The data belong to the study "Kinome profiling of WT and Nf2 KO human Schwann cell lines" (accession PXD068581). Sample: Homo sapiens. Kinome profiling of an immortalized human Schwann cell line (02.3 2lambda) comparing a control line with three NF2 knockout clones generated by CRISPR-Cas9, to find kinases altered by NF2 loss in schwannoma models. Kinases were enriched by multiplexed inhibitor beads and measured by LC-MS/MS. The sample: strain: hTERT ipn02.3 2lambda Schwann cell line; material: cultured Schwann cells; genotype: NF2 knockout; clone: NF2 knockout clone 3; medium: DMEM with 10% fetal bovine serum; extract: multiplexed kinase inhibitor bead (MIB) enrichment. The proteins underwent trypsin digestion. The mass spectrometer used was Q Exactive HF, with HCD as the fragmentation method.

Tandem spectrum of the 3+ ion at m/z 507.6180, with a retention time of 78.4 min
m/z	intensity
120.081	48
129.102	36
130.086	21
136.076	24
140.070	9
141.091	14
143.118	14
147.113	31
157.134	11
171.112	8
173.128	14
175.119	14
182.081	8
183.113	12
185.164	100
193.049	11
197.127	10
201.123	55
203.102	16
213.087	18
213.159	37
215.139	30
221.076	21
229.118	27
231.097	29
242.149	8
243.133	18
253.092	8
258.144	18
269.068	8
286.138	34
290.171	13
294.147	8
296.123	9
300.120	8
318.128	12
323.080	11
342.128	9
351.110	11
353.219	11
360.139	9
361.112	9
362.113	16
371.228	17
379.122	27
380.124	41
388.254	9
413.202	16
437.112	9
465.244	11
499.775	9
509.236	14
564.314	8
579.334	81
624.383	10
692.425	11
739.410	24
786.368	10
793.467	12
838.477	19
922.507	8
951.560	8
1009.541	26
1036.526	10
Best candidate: LDGILSETIPIHGR (confident)
Mods: none
Elemental formula: C67H113N19O21
Theoretical neutral mass: 1519.8358 Da
Error: -2.4 ppm
Share of listed intensity explained: 28%
Protein's organism: Homo sapiens
Observed mass: 1519.832 Da
Order not shown by the fragments: L1-D2, P10-G13
Interpreted peaks:
175.12 y1
201.12 a2
229.12 b2
258.14 a3
286.14 b3
290.17 y5^2
300.12 SET-H2O internal
318.13 SET internal
371.23 GILS internal
579.33 y5
692.43 y6
793.47 y7
922.51 y8
1009.54 y9
Probable second peptide in the scan: VLETELVDHVLQK, 3+, precursor 508.29. Ions: y1 147.11, b2 213.16, y3 388.25, y5 624.38, y6 739.41, y7 838.48, y8 951.56, b9 1036.53